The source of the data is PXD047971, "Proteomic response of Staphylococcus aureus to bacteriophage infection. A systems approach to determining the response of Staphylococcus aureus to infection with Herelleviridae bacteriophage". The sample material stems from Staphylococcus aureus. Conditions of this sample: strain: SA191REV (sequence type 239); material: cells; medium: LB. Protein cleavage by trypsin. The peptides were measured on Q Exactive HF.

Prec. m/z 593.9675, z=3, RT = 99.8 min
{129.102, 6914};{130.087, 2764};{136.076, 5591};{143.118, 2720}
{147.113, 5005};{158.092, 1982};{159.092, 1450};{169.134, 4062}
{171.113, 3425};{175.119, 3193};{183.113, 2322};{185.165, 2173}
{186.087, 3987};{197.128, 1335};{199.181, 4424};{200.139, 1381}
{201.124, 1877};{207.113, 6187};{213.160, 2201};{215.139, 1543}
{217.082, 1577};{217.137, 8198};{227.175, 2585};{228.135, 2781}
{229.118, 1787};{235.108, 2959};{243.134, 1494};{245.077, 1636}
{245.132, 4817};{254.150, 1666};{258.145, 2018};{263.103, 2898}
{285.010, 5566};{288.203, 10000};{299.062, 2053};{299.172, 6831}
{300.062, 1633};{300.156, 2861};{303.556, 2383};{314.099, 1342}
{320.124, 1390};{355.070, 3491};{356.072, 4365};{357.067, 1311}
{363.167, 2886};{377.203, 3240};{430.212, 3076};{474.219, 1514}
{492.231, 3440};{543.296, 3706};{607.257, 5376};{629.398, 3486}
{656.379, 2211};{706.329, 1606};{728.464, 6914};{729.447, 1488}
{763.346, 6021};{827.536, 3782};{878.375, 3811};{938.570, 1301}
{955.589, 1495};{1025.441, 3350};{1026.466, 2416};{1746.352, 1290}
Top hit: IMIGQIVFDGVDDTEK 0.99
Chemical formula: C78H126N18O27S
Monoisotopic mass: 1778.8761 Da
Error: +2.6 ppm
Stretches of unproven order: I1-M2, I3-Q5, T14-E15
Assigned peaks: y1-H2O at 129.102; y1-NH3 at 130.087; y1 at 147.113; a2 at 217.137; b2 at 245.132; y2-H2O at 258.145; int IGQ at 299.172; int FDG at 320.124; y3 at 377.203; int MIGQ at 430.212; y4-H2O at 474.219; y4 at 492.231; b5 at 543.296; y5 at 607.257; b6 at 656.379; y6 at 706.329; y7 at 763.346; y8 at 878.375; y9 at 1025.441